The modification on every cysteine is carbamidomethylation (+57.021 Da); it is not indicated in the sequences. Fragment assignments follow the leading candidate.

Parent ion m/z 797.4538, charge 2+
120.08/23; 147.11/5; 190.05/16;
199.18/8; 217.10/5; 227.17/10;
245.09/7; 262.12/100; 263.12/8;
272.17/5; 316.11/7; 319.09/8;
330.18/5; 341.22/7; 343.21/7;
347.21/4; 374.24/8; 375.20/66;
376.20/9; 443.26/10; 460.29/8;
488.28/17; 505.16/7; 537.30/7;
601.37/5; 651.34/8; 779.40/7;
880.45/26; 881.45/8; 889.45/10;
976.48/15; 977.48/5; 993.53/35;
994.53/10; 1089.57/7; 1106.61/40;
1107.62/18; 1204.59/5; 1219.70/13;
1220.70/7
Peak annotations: -
Likeliest peptide: no reliable match

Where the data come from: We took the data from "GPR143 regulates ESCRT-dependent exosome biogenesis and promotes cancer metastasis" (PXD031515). The sample comes from Homo sapiens. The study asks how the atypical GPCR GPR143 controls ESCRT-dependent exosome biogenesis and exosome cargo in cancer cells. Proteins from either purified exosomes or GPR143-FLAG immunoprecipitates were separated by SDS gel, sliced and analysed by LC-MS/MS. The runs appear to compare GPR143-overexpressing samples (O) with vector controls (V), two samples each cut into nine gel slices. MS/MS acquired on Q Exactive. Low-resolution MS/MS; allow 0.5 m/z on fragment masses.